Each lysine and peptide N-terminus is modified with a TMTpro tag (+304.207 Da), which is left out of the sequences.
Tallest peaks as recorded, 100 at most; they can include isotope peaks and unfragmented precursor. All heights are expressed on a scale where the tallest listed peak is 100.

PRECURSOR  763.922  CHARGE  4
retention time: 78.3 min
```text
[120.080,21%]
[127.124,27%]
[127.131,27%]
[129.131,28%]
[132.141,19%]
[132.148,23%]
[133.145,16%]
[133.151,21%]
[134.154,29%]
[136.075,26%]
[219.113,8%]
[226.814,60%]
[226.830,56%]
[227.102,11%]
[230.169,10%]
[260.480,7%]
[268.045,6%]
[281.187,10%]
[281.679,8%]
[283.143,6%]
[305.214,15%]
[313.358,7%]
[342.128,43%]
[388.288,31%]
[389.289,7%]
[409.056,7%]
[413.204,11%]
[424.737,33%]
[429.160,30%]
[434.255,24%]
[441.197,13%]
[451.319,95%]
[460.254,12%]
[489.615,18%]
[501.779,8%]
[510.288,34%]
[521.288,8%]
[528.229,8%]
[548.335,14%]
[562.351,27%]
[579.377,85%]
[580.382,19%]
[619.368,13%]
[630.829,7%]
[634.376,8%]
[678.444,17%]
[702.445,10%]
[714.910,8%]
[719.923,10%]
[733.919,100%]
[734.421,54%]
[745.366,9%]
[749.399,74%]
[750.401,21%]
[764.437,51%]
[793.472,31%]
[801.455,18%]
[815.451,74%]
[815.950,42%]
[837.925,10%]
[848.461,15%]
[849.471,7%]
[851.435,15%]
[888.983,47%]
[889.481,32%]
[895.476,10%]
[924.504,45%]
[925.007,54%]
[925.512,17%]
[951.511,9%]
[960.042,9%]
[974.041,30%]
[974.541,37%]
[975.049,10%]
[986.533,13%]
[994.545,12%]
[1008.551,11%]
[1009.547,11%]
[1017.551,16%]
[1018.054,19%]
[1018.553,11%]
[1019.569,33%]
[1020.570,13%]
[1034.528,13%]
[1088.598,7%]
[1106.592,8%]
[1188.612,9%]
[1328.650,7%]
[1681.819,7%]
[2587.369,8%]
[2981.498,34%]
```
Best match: ESLDVADKYFAVSPEDVQK
P(correct): 99%
Mods: only the fixed ones; Elemental formula: C119[13C]21H221N25[15N]6O43; Calculated monoisotopic mass: 3051.6586 Da; Source protein: Zinc protease (Bd3869, Q6MGQ5); Observed mass: 3051.659 Da; Order not shown by the fragments: A6-D7, P14-E15
Labelled peaks: 451.319: y1, 579.377: y2, 678.444: y3, 793.472: y4, 1019.569: y6, 510.288: y6^2, 1106.592: y7, 434.255: b1, 521.288: b2, 634.376: b3, 749.399: b4, 848.461: b5, 1034.528: b7, 733.919: b8^2, 815.451: b9^2, 888.983: b10^2, 924.504: b11^2, 974.041: b12^2, 1017.551: b13^2, 562.351: y2-17, 281.679: y2-17^2, 501.779: y6-17^2, 1088.598: y7-18, 1008.551: b13-18^2, 219.113: internal-FA, 227.102: internal-PE, 342.128: internal-PED, 413.204: internal-VSPE, 429.160: internal-SPED, 441.197: internal-PEDV, 548.335: internal-DK, 619.368: internal-ADK, 120.080: immonium F, 136.075: immonium Y, 305.214: tag ion, 127.124: tag reporter, 127.131: tag reporter, 129.131: tag reporter, 132.141: tag reporter, 132.148: tag reporter, 133.145: tag reporter, 133.151: tag reporter, 134.154: tag reporter, 580.382: y2 M+1, 734.421: b8^2 M+1, 750.401: b4 M+1, 815.950: b9^2 M+1, 849.471: b5 M+1, 889.481: b10^2 M+1, 925.007: b11^2 M+1, 925.512: b11^2 M+2, 974.541: b12^2 M+1, 975.049: b12^2 M+2, 1018.054: b13^2 M+1, 1018.553: b13^2 M+2, 1020.570: y6 M+1

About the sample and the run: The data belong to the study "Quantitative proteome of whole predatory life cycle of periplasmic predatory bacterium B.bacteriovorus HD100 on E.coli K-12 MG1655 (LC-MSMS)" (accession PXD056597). The sample was obtained from Bdellovibrio bacteriovorus HD100. Protein digestion was performed with trypsin. The instrument was Orbitrap Fusion Lumos.